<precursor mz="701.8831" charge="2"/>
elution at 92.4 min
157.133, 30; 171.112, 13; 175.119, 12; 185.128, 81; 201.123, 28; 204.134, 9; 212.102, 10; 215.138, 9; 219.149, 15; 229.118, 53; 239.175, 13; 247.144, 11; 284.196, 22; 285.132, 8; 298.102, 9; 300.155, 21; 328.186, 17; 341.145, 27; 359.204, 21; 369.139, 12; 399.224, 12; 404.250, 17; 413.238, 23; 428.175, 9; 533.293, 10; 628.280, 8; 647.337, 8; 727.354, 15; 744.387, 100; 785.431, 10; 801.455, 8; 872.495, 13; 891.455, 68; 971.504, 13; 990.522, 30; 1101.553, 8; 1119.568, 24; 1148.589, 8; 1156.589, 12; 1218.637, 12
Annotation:
204.134,y2
404.250,y4
533.293,y5
647.337,y6
744.387,y7
891.455,y8
990.522,y9
1119.568,y10
1218.637,y11
185.128,b2
284.196,b3
413.238,b4
727.354,y7-NH3
1101.553,y10-H2O
157.133,a2
171.112,internal AV
201.123,internal SL
212.102,internal PN
219.149,internal VF-CO
229.118,internal VE
247.144,internal VF
300.155,internal AVE
328.186,internal VEV
341.145,internal PNE
399.224,internal AVEV
428.175,internal PNES
Best match: IAVEVFPNESLGK
Est. probability: 0.99
Other contenders: -
Monoisotopic mass: 1401.7504 Da | Protein: TRAP dicarboxylate transporter, DctP subunit, putative (SPO1721, Q5LSP4) | Residues: 77-89 | Species: Ruegeria pomeroyi | Precursor neutral mass: 1401.752 Da | Order not shown by the fragments: I1-A2, S10-L11, G12-K13

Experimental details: Species in the dataset: Alteromonas macleodii and Ruegeria pomeroyi DSS-3. Proteins were cut into peptides with trypsin. Data acquired on Orbitrap Fusion.